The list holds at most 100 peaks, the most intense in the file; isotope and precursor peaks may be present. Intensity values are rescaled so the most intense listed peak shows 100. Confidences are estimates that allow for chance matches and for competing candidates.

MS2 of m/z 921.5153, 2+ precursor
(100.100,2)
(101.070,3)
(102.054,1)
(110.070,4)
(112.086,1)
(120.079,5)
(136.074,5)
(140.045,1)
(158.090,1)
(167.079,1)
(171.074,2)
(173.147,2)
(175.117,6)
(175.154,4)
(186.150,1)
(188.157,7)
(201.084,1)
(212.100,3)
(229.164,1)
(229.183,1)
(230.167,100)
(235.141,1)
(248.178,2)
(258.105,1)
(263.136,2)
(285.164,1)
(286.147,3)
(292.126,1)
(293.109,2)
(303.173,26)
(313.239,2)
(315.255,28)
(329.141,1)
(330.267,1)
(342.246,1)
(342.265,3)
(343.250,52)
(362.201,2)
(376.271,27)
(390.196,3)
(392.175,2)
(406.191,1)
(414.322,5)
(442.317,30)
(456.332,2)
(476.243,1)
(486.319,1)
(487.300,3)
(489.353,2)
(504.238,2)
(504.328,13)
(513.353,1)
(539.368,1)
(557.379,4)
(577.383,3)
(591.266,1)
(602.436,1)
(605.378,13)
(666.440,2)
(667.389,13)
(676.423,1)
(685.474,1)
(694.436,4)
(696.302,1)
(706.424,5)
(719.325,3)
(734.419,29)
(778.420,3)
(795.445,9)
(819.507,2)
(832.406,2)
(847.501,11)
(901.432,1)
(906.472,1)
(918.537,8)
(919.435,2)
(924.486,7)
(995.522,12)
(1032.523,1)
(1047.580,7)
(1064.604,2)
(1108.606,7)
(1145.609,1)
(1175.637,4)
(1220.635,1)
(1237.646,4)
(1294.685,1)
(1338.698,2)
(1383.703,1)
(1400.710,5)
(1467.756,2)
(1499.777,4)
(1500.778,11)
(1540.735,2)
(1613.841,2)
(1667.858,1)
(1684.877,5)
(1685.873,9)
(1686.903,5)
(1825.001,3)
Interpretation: (+229.16)-IVYEIAEQYQK(+229.16) [0.99]
Chemical formula: C80[13C]8H138N16[15N]2O24
Theoretical neutral mass: 1841.0340 Da
Intensity explained: 72%
Backbone bonds with an ion: 10 of 10
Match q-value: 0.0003
Peak identities:
376.271 y1
504.328 y2
667.389 y3
795.445 y4
924.486 y5
995.522 y6
1108.606 y7
1237.646 y8
1400.710 y9
1499.777 y10
343.250 b1
442.317 b2
605.378 b3
734.419 b4
847.501 b5
918.537 b6
1047.580 b7
1175.637 b8
1338.698 b9
486.319 y2-H2O
487.300 y2-NH3
778.420 y4-NH3
906.472 y5-H2O
315.255 a1
414.322 a2
577.383 a3
706.424 a4
819.507 a5
201.084 AE internal
235.141 VY-CO internal
258.105 EQ internal
263.136 VY internal
292.126 QY internal
293.109 YE internal
329.141 AEQ internal
392.175 VYE internal
406.191 YEI internal
101.070 imm(Q)
102.054 imm(E)
136.074 imm(Y)
230.167 tag ion

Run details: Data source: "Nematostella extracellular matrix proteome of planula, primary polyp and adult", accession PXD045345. Source organism: Nematostella vectensis. Sample conditions: material: decellularized mesoglea (extracellular matrix). The sample was digested using trypsin. Mass spectrometer used: Q Exactive.